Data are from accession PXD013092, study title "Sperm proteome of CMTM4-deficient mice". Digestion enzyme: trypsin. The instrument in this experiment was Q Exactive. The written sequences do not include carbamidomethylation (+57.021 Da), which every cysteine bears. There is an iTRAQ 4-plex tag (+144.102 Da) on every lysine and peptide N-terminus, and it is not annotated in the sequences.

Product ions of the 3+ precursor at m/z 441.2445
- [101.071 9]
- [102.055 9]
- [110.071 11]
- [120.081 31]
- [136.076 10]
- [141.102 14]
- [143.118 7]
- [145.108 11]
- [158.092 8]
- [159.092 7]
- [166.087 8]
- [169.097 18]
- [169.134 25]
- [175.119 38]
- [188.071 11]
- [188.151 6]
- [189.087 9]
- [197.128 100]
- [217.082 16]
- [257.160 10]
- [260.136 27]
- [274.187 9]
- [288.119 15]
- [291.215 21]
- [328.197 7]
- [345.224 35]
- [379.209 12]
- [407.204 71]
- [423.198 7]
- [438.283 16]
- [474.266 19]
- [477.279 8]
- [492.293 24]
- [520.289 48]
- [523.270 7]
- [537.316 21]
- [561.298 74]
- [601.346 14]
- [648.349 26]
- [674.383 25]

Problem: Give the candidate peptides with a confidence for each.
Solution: DFLQISEAVR (confident)

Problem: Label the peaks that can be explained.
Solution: 101.071 -> imm Q | 102.055 -> imm E | 120.081 -> imm F | 145.108 -> cleaved tag | 158.092 -> y1-17 | 175.119 -> y1 | 189.087 -> internal SE-28 | 217.082 -> internal SE | 257.160 -> y2-17 | 260.136 -> b1 | 274.187 -> y2 | 288.119 -> internal SEA | 328.197 -> y3-17 | 345.224 -> y3 | 379.209 -> a2 | 407.204 -> b2 | 474.266 -> y4 | 492.293 -> a3 | 520.289 -> b3 | 561.298 -> y5 | 648.349 -> b4 | 674.383 -> y6

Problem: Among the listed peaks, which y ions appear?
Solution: y1, y2, y3, y4, y5 and y6.